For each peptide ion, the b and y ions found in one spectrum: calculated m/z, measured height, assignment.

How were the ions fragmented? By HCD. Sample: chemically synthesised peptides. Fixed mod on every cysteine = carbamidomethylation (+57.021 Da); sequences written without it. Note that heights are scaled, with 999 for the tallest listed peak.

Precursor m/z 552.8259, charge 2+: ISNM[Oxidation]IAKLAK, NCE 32
147.113 505 y1
201.123 280 b2
218.150 242 y2
315.166 70 b3
331.234 153 y3
395.746 106 y7++
452.768 485 y8++
459.329 132 y4
462.202 200 b4
496.284 999 y9++
530.366 367 y5
643.450 329 y6
646.323 31 b6
774.418 108 b7
904.528 234 y8
958.539 74 b9
991.560 257 y9

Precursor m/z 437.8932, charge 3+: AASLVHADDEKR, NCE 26
143.081 163 b2
152.111 1 y2++
175.119 43 y1
216.632 22 y3++
230.114 26 b3
274.145 14 y4++
303.214 74 y2
331.659 1 y5++
343.198 2 b4
367.177 15 y6++
435.707 344 y7++
485.241 240 y8++
541.783 102 y9++
547.283 33 y4
579.325 7 b6
585.299 999 y10++
620.818 309 y11++
662.310 60 y5
733.348 159 y6
765.389 2 b8
870.406 125 y7
880.416 7 b9
969.475 26 y8

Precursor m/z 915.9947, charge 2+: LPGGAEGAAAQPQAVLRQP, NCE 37
116.071 19 y1
211.144 128 b2
244.129 17 y2
268.166 56 b3
325.187 107 b4
396.224 281 b5
400.230 196 y3
513.314 223 y4
525.267 79 b6
582.288 39 b7
612.383 128 y5
653.325 60 b8
683.420 126 y6
724.362 50 b9
795.400 33 b10
811.478 98 y7
859.453 32 y18++
908.531 999 y8
923.458 39 b11
1036.590 225 y9
1107.627 344 y10
1178.664 338 y11
1249.701 134 y12
1306.723 414 y13
1435.765 173 y14
1506.802 58 y15
1563.824 43 y16
1620.845 164 y17
1717.898 16 y18